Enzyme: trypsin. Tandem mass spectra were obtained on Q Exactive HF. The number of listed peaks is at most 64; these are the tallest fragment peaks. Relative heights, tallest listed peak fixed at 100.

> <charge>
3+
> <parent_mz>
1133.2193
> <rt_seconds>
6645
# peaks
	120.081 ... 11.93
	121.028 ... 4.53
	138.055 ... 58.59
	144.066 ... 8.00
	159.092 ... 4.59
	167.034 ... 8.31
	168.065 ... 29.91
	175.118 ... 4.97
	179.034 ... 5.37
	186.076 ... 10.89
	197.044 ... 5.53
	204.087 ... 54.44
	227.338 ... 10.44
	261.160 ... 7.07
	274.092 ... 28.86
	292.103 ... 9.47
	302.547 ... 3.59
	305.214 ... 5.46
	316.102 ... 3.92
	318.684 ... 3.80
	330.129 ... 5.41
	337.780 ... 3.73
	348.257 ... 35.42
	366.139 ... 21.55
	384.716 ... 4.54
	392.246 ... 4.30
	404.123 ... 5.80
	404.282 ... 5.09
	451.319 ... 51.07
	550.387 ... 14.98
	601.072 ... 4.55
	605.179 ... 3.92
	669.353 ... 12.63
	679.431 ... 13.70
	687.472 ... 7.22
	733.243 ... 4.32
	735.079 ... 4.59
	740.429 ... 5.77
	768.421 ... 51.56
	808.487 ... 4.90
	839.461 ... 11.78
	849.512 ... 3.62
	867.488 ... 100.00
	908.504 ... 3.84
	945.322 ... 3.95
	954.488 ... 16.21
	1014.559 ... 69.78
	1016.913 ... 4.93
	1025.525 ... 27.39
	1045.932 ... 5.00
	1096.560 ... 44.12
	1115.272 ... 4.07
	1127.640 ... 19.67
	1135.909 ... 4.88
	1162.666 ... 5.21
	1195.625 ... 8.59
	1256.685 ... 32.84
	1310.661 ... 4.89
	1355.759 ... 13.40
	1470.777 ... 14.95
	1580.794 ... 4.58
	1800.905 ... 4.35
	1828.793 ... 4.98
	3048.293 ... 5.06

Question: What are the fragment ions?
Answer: 867.488 (b5) | 1014.559 (b6) | 768.421 (b4) | 451.319 (y1) | 1096.560 (y7) | 1256.685 (b8) | 1025.525 (y6) | 1127.640 (b7) | 954.488 (y5) | 550.387 (y2) | 1470.777 (b10) | 679.431 (y3) | 1355.759 (b9) | 669.353 (b3) | 120.081 (F immonium) | 839.461 (y4) | 1195.625 (y8) | 261.160 (internal FL) | 404.123 (internal DC(cam)Q) | 740.429 (a4) | 305.214 (intact tag) | 330.129 (internal DVD) | 1828.793 (y13) | 1310.661 (y9)

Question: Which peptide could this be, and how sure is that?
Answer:
* (tmtpro)-YSNVVFLEVDVDDC(cam)QDVAADC(cam)EVK(tmtpro) (prob. 98%)

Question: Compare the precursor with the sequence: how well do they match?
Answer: Compared with the calculated m/z (1133.2190), the error amounts to +0.3 ppm.

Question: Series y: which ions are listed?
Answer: y1, y2, y3, y4, y5, y6, y7, y8, y9 and y13.

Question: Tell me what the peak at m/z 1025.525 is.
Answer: The ion y6 accounts for m/z 1025.525: the last 6 residues (ADCEVK), charge 1+.